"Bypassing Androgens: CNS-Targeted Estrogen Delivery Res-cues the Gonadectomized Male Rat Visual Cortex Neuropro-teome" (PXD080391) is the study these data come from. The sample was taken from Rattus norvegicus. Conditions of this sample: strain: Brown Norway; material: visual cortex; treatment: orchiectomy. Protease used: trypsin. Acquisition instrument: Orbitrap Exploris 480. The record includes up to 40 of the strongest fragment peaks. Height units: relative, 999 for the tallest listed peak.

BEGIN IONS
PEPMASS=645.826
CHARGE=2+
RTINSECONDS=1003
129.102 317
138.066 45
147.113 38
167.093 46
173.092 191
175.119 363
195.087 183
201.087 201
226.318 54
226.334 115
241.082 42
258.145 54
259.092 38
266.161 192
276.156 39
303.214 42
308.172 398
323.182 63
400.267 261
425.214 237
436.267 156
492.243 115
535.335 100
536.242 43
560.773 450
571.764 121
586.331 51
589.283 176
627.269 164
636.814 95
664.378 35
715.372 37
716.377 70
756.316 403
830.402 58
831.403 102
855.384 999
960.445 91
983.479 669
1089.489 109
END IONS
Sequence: IGHKVESDSYR
Certainty: near certain
Other possibilities: nothing close
PTMs: none | Molecular formula: C55H87N17O19 | Backbone bonds with an ion: 8 of 10 | Source protein: Enolase-phosphatase E1 (Enoph1, Q5PPH0) | Position in protein: 181-191 | Observed mass: 1289.637 Da
Ions assigned: 167.09: int. GH-CO, 175.12: y1+, 195.09: int. GH, 266.16: int. HK, 308.17: b3+, 323.18: int. GHK, 425.21: y3+, 436.27: b4+, 492.24: y8++, 535.34: b5+, 560.77: y9++, 589.28: y10++, 627.27: y5+, 636.81: precursor-H2O++, 664.38: b6+, 756.32: y6+, 855.38: y7+, 983.48: y8+